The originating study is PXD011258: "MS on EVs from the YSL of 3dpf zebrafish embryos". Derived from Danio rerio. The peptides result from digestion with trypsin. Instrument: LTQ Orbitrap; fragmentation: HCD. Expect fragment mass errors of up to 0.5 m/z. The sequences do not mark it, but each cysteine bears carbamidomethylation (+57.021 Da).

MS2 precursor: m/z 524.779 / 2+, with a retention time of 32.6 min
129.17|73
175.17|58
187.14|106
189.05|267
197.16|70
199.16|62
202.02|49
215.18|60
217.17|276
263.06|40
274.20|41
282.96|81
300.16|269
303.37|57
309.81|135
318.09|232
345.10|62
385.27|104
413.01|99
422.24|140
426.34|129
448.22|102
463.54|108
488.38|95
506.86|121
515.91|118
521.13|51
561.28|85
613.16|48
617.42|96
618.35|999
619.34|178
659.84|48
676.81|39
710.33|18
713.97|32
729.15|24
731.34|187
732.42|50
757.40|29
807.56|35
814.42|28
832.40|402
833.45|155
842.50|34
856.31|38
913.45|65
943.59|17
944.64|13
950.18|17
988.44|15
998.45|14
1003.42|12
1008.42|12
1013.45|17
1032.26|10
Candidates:
#1 SETLPVSTSK | very strong
PTMs: none | Chemical formula: C44H77N11O18 | Species: Danio rerio | Observed mass: 1047.543 Da
Fragment annotation: 618.35 y6, 832.40 y8, 217.17 b2 or y2-NH3, 300.16 b3-H2O, 189.05 a2, 318.09 b3, 731.34 y7, 619.34 y6 13C, 833.45 y8 13C, 422.24 y4, 309.81 y6++, 515.91 parent-H2O++, 129.17 y1-H2O, 199.16 b2-H2O, 521.13 y5, 732.42 y7 13C, 814.42 y8-H2O